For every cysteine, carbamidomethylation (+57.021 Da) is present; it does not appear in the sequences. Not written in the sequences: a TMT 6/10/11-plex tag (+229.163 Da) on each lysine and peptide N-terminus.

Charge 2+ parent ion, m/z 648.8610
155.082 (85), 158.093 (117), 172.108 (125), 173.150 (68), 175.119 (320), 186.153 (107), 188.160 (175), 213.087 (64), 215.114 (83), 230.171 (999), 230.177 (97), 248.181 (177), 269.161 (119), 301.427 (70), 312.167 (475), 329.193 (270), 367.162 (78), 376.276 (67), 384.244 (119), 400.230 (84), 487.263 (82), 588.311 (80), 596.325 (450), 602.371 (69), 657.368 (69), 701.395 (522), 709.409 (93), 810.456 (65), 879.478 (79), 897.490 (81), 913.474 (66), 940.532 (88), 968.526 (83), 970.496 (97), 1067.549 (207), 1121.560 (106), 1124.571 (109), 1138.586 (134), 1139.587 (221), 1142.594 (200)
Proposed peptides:
  PGPDLTSAPGR	99%
Monoisotopic mass: 1295.7037 Da | Mass error: +2.9 ppm | Intensity explained: 67% | Species: Mus musculus | Observed mass: 1295.707 Da
Assignments: 155.082 -> internal-GP, 158.093 -> y1-NH3, 175.119 -> y1, 213.087 -> internal-PD, 215.114 -> y2-NH3, 230.171 -> cleaved tag, 312.167 -> y3-NH3, 329.193 -> y3, 384.244 -> b2, 400.230 -> y4, 487.263 -> y5, 588.311 -> y6, 596.325 -> b4, 701.395 -> y7, 709.409 -> b5, 810.456 -> b6, 879.478 -> b7-H2O, 897.490 -> b7, 913.474 -> y9, 940.532 -> a8, 968.526 -> b8, 970.496 -> y10

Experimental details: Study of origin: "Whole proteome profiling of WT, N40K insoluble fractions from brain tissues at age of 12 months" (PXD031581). Species sampled: Mus musculus. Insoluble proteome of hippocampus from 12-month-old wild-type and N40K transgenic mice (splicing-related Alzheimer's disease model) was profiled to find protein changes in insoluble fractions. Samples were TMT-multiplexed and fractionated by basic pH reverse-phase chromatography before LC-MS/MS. Conditions of this sample: run type: fraction series; material: hippocampus; time: 12 months of age; extract: RIPA-insoluble fraction (8 M urea, 2% SDS); tmt mix: wild type and N40K transgenic; fraction: 35. Digestion enzyme: trypsin. Fragmentation: HCD; instrument: Q Exactive HF.